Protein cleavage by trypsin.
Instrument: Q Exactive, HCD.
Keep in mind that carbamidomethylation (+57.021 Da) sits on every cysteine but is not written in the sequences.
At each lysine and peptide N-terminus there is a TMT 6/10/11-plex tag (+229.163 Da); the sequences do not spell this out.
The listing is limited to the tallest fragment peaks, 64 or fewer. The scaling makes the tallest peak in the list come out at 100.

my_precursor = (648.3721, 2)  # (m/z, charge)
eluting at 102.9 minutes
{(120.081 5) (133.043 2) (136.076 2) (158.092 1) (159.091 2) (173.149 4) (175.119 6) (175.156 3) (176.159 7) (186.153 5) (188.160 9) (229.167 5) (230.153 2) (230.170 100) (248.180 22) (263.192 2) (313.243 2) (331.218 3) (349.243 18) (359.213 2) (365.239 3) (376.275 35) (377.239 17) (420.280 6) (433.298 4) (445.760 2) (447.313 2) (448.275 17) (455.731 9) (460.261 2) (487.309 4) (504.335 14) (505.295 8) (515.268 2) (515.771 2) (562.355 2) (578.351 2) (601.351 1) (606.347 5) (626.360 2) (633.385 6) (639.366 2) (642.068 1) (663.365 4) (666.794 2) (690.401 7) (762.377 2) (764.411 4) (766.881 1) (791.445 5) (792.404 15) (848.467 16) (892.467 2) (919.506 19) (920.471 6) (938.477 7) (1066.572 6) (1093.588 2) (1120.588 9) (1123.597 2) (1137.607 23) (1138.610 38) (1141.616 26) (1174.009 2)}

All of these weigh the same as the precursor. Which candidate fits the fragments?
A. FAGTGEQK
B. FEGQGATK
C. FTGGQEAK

(A)

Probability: 99%
Ion assignments: 376.275 [y1+], 504.335 [y2+], 633.385 [y3+], 690.401 [y4+], 791.445 [y5+], 848.467 [y6+], 919.506 [y7+], 460.261 [y7++], 377.239 [b1+], 448.275 [b2+], 505.295 [b3+], 606.347 [b4+], 663.365 [b5+], 792.404 [b6+], 920.471 [b7+], 487.309 [y2-NH3+], 349.243 [a1+], 420.280 [a2+], 578.351 [a4+], 764.411 [a6+], 892.467 [a7+], 639.366 [precursor-H2O++], 120.081 [imm(F)], 230.170 [cleaved tag]